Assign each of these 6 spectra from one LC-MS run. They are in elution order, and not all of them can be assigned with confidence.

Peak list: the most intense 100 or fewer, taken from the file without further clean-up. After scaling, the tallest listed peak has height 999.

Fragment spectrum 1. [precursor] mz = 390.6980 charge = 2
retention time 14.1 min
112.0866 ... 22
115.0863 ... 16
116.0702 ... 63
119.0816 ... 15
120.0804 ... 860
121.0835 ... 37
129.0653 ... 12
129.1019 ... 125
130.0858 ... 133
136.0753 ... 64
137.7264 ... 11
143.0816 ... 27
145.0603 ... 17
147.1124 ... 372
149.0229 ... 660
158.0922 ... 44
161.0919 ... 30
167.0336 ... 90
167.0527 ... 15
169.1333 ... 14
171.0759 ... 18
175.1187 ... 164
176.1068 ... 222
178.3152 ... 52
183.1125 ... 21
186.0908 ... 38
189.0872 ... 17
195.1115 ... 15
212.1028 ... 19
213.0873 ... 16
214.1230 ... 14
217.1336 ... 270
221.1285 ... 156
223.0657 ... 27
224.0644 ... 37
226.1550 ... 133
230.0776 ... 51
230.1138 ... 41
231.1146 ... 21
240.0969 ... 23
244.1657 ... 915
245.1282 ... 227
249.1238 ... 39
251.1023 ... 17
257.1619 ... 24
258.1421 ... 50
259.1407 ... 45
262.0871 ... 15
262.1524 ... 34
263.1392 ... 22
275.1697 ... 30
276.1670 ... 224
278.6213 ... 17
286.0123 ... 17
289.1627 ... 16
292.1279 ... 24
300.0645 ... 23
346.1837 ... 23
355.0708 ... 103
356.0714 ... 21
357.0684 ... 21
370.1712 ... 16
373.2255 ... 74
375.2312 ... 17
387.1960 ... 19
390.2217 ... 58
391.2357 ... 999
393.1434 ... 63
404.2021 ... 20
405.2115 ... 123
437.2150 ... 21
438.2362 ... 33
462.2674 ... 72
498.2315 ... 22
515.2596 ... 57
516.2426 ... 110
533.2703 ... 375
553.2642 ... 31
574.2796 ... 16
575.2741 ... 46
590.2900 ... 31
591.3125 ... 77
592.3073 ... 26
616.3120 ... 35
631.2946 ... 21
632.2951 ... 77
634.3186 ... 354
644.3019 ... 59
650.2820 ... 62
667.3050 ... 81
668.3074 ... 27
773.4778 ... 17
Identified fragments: 175.1187 y1, 262.1524 y2, 375.2312 y3, 462.2674 y4, 591.3125 y5, 189.0872 b2, 158.0922 y1-NH3, 245.1282 y2-NH3, 574.2796 y5-NH3, 171.0759 b2-H2O, 161.0919 a2, 112.0866 imm. R-NH3
Putative peptide: STESISR isolated at M+1
P(correct): 75%

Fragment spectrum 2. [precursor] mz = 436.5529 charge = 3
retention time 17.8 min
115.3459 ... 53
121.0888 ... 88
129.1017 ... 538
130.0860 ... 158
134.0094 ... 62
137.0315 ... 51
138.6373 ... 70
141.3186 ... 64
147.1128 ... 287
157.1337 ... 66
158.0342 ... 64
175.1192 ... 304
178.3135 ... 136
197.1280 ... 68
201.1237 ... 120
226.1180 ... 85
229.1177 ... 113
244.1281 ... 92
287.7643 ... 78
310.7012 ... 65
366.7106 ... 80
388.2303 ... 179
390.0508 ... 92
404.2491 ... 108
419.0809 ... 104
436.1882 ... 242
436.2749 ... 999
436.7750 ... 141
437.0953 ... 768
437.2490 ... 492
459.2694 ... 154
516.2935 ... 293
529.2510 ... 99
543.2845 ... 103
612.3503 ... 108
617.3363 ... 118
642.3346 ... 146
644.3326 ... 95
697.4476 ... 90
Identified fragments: 175.1192 y1, 388.2303 y3, 459.2694 y4, 516.2935 y5, 617.3363 y6, 244.1281 b2, 543.2845 b5, 226.1180 b2-H2O
Putative peptide: DKIEGM(+15.99)TGANVR isolated at M+1
P(correct): 99%

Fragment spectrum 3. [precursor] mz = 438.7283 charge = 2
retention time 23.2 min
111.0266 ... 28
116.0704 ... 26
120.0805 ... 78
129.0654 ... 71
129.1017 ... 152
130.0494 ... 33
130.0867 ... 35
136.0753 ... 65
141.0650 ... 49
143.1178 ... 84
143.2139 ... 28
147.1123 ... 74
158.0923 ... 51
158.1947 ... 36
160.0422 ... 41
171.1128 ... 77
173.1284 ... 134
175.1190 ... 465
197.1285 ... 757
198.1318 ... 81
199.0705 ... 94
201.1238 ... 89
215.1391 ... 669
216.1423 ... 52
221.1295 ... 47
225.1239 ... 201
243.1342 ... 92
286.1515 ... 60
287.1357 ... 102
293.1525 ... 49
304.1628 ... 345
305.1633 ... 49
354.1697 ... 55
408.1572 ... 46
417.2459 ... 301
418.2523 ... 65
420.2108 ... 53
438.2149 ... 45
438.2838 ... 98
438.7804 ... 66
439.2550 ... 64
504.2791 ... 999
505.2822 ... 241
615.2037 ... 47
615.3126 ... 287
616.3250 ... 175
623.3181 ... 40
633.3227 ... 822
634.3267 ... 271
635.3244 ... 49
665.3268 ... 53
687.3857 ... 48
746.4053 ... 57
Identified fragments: 175.1190 y1, 304.1628 y2, 417.2459 y3, 504.2791 y4, 633.3227 y5, 746.4053 y6, 243.1342 b2, 158.0923 y1-NH3, 286.1515 y2-H2O, 287.1357 y2-NH3, 615.3126 y5-H2O, 225.1239 b2-H2O, 354.1697 b3-H2O, 215.1391 a2, 173.1284 internal-SL-CO, 201.1238 internal-SL, 216.1423 a2+i, 305.1633 y2+i, 418.2523 y3+i, 505.2822 y4+i, 634.3267 y5+i, 635.3244 y5+2i
Putative peptide: ELESLER isolated at M+1
P(correct): 99%

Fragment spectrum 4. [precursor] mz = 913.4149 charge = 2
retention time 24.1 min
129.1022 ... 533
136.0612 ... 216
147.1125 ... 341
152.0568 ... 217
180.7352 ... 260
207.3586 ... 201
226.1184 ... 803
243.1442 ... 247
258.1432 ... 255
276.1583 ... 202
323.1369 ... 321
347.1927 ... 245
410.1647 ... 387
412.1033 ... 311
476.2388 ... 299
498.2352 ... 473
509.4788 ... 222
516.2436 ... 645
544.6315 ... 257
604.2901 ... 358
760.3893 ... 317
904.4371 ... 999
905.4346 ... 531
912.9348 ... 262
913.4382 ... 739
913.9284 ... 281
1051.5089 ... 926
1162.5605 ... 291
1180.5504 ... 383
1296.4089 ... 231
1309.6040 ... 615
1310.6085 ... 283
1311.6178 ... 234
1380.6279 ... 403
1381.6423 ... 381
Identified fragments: 147.1125 y1, 276.1583 y2, 347.1927 y3, 476.2388 y4, 604.2901 y5, 760.3893 y7, 904.4371 y9, 1051.5089 y10, 1180.5504 y11, 1309.6040 y12, 1380.6279 y13, 516.2436 b5, 129.1022 y1-H2O, 258.1432 y2-H2O, 1162.5605 y11-H2O, 498.2352 b5-H2O, 243.1442 internal-NK, 905.4346 y9+i, 1310.6085 y12+i, 1311.6178 y12+2i, 1381.6423 y13+i
Putative peptide: SDNKAEEFGSGVQEAEK isolated at M+1
P(correct): 99%

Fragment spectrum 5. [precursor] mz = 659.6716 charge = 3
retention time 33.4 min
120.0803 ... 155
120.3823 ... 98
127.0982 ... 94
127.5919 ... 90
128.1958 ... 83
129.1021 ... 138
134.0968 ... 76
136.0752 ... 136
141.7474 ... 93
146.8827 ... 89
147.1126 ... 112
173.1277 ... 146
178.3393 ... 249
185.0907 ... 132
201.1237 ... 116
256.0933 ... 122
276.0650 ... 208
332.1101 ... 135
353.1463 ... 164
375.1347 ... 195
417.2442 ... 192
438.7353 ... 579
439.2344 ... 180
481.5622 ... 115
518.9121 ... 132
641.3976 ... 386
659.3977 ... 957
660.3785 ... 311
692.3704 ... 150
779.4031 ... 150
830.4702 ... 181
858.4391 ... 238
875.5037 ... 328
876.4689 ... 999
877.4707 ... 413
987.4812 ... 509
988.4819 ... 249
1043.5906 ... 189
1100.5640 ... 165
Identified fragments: 147.1126 y1, 417.2442 y4, 692.3704 y6, 779.4031 y7, 876.4689 y8, 438.7353 y8(2+), 858.4391 b8, 987.4812 b9, 1100.5640 b10, 129.1021 y1-H2O, 173.1277 internal-IS-CO, 201.1237 internal-IS, 332.1101 internal-SDE, 120.0803 imm. F, 439.2344 y8(2+)+i, 877.4707 y8+i, 988.4819 b9+i
Putative peptide: KGQTQISDEIPSFQGNVK isolated at M+1
P(correct): 90%

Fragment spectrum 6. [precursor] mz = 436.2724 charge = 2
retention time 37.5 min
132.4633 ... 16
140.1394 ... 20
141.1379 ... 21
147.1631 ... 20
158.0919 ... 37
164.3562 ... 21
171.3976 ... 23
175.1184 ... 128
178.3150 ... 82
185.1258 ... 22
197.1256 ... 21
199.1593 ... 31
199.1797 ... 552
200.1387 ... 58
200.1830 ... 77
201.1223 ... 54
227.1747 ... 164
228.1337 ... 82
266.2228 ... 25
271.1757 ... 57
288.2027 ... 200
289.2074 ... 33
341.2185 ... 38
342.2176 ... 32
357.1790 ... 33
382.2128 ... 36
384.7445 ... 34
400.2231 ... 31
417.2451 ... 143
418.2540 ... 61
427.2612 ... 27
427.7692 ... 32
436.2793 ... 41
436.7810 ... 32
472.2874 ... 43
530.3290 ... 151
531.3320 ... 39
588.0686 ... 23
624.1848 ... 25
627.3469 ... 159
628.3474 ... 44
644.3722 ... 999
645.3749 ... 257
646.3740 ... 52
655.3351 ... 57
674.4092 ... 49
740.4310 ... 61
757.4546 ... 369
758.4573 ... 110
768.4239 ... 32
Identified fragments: 175.1184 y1, 288.2027 y2, 417.2451 y3, 530.3290 y4, 644.3722 y5, 757.4546 y6, 227.1747 b2, 341.2185 b3, 158.0919 y1-NH3, 271.1757 y2-NH3, 400.2231 y3-NH3, 627.3469 y5-NH3, 740.4310 y6-NH3, 199.1797 a2, 427.2612 precursor-NH3(2+), 200.1387 internal-LN-CO, 228.1337 internal-LN, 357.1790 internal-NLE, 200.1830 a2+i, 289.2074 y2+i, 531.3320 y4+i, 628.3474 y5-NH3+i, 645.3749 y5+i, 646.3740 y5+2i, 758.4573 y6+i
Putative peptide: LLNLELR isolated at M+1
P(correct): 85%

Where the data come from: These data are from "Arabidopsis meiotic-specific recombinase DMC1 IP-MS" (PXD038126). Source organism: Arabidopsis thaliana. The study searched for regulators of the meiotic recombinase DMC1 stability in Arabidopsis by anti-FLAG immunoprecipitation-mass spectrometry of DMC1-FLAG transgenic plants, with empty-vector (FLAG) plants used to remove background interactors. Candidate interactors were analysed for GO enrichment and DMC1 ubiquitination sites were mapped. Sample conditions: treatment: anti-FLAG immunoprecipitation. Proteolysis was carried out with trypsin. Instrument and fragmentation method: Orbitrap Fusion Lumos, HCD.